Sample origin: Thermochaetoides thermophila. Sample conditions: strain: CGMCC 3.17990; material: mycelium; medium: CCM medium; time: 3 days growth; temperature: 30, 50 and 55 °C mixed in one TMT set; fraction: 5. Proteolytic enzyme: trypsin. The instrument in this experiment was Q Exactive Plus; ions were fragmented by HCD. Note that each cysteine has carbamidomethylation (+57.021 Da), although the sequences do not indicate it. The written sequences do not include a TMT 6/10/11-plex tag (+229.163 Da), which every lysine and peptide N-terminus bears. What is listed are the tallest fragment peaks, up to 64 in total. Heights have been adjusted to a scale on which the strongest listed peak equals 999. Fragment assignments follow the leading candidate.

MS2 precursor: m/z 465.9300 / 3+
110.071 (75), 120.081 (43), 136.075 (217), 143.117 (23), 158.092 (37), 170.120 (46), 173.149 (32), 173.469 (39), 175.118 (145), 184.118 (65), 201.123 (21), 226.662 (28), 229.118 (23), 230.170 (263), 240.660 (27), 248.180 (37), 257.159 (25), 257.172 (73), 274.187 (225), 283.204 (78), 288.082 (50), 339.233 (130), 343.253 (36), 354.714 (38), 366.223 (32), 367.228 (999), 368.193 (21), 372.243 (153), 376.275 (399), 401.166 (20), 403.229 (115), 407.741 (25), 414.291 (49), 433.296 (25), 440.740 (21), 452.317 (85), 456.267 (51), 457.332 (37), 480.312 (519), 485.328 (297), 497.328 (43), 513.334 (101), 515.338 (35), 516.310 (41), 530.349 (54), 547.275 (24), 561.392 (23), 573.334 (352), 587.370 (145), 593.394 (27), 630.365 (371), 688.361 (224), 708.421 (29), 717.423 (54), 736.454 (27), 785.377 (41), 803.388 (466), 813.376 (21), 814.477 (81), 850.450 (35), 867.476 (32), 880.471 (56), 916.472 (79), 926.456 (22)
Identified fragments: 110.071 immonium H, 158.092 y1-NH3, 175.118 y1, 184.118 b1²⁺, 201.123 ID-CO internal, 229.118 ID internal, 230.170 tag ion, 240.660 b2²⁺, 257.159 y2-NH3, 274.187 y2, 288.082 DDG internal, 339.233 a1, 354.714 b4²⁺, 367.228 b1, 401.166 IDDG internal, 403.229 y3, 440.740 b6²⁺, 452.317 a2, 480.312 b2, 516.310 y4, 573.334 y5, 593.394 b3, 688.361 y6, 708.421 b4, 785.377 y7-H2O, 803.388 y7, 880.471 b6, 916.472 y8
Peptide call: HIIDDGLEVR
Match probability: 0.99
Modifications: only the fixed ones; Molecular formula: C58[13C]4H103N16[15N]O19; Backbone bonds with an ion: 9 of 9; Taxon: Chaetomium thermophilum; Neutral mass: 1394.768 Da; Order taken from the database: none
Probable second peptide in the scan: AAIPPGFHK, 3+, precursor 465.95. Ions: 372.243 b2, 376.275 y1, 485.328 b3, 513.334 y2, 717.423 y4, 736.454 b6, 814.477 y5